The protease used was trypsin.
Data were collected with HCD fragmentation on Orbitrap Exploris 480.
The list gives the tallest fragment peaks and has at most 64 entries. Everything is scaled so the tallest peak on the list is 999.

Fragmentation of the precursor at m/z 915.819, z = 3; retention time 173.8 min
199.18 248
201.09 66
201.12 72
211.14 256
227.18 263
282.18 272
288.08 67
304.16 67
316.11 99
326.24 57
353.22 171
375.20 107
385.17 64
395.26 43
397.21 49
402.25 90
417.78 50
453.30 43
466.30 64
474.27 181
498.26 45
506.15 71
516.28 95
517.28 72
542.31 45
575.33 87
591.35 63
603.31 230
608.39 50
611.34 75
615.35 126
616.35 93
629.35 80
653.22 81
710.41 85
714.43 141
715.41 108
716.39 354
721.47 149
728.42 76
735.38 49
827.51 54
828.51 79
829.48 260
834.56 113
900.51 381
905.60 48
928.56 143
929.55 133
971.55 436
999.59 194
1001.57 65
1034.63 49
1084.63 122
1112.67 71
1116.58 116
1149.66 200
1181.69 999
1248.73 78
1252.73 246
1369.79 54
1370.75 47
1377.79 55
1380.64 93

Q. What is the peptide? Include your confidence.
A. LIVTDSVFSMDGDIAPLAALLEVAER (99%)

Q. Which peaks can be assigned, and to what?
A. {"y2": 304.16, "y3": 375.20, "y4": 474.27, "y5": 603.31, "y6": 716.39, "y7": 829.48, "y8": 900.51, "y9": 971.55, "y10": 1084.63, "y11": 1181.69, "y11^2+": 591.35, "y12": 1252.73, "b2": 227.18, "b3": 326.24, "b6": 629.35, "b7": 728.42, "b13": 1380.64, "b6-18": 611.34, "b7-18": 710.41, "a2": 199.18, "int. AE": 201.09, "int. VT": 201.12, "int. PL": 211.14, "int. IAP": 282.18, "int. DGD": 288.08, "int. APLA": 353.22, "int. IAPL": 395.26, "int. DIAP": 397.21, "int. PLAAL": 466.30}
Likely interfering peptide: AGRPLLIIAEDVEGEALATLVVNNIR [z=3] - y3 402.25, b6 608.39, y5 615.35, b7 721.47, y7 827.51, b8 834.56, b9 905.60, y8 928.56, y9 999.59, b10 1034.63, y10 1112.67, b11 1149.66, b12 1248.73, y13 1369.79